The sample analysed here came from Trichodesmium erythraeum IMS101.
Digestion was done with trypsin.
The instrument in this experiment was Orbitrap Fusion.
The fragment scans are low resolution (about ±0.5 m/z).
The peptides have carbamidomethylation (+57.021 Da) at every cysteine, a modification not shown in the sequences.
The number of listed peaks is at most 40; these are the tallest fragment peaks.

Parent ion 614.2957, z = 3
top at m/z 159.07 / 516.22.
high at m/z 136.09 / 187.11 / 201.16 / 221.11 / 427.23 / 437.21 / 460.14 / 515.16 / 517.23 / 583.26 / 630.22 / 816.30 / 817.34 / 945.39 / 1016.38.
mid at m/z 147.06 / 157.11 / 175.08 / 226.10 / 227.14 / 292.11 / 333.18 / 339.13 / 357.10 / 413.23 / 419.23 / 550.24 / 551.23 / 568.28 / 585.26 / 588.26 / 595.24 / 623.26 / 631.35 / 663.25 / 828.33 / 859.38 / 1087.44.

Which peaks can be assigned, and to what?
y1 (147.06) | y4 (419.23) | y5 (516.22) | y6 (630.22) | y8 (816.30) | y9 (945.39) | y10 (1016.38) | y11 (1087.44) | y16++ (828.33) | b2 (187.11) | b13++ (663.25) | b5-H2O (460.14) | b6-H2O (623.26) | a2 (159.07) | immonium Y (136.09) | y5 iso1 (517.23) | y8 iso1 (817.34)

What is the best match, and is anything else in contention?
{"SVSFGYLAAEGENPSQGK": "99%"}